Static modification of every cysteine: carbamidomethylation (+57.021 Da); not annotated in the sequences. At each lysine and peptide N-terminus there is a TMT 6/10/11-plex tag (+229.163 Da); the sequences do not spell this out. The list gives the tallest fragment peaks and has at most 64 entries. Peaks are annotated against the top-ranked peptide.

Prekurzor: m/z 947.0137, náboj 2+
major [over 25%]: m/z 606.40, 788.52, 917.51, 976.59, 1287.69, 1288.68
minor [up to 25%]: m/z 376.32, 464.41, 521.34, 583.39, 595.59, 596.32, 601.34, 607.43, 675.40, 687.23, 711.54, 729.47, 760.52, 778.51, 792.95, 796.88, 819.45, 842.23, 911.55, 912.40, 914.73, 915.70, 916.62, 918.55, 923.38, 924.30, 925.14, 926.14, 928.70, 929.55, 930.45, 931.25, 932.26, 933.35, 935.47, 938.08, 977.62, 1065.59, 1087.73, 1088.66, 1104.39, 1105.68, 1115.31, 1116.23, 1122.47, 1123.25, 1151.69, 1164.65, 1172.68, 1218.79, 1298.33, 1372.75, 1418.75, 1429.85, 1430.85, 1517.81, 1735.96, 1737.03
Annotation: {"376.32": "y1", "464.41": "b2", "521.34": "b3", "606.40": "y3", "607.43": "y3 isotope", "675.40": "b5", "760.52": "a6", "778.51": "y5", "788.52": "b6", "796.88": "y13^2", "917.51": "b7", "918.55": "b7 isotope", "938.08": "p-H2O^2", "976.59": "y7", "977.62": "y7 isotope", "1105.68": "y8", "1172.68": "b10", "1218.79": "y9", "1287.69": "b11", "1288.68": "b11 isotope", "1372.75": "y11", "1418.75": "b12", "1429.85": "y12", "1430.85": "y12 isotope", "1517.81": "b13"}
Best candidate: AYGPGIEPTGN[+0.9840]MVK, firm, 99%
Precursor error: +0.5 ppm
Explained intensity: 61%
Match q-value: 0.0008
Measured neutral mass: 1892.013 Da
Residues the ladder does not order: P4-G5, P8-T9

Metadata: Sample: Homo sapiens. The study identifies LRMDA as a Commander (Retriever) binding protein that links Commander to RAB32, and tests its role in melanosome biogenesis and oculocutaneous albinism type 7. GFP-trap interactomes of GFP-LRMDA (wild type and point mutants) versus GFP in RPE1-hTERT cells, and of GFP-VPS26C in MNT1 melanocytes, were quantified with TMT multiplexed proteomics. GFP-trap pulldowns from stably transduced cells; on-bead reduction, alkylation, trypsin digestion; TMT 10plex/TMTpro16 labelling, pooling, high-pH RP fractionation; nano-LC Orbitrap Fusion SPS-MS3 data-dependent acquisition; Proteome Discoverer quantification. The sample: material: GFP-trap pulldown from cultured cells; treatment: GFP-trap pull-down; method: TMT 10plex, high-pH fractionated, SPS-MS3, Proteome Discoverer result file. Protease: trypsin. The spectra were recorded with CID fragmentation. Expect fragment mass errors of up to 0.5 m/z.